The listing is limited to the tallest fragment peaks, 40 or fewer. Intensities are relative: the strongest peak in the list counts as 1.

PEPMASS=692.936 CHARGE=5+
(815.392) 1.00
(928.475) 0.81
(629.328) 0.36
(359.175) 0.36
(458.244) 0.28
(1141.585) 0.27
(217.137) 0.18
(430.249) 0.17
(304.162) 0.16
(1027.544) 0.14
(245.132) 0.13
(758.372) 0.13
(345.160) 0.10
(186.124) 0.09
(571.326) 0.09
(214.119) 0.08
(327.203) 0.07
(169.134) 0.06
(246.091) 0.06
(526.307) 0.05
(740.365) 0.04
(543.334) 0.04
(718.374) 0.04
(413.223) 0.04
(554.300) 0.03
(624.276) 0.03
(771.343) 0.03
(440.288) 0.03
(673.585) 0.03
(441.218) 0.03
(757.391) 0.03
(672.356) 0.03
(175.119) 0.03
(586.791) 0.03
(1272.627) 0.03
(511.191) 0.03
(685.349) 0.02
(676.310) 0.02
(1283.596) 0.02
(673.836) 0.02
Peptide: not identified

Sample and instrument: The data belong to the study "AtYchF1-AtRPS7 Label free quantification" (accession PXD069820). Sample from Arabidopsis thaliana. The proteins had been digested by trypsin. Mass spectrometer: Orbitrap Fusion Lumos. Fragmentation method: HCD.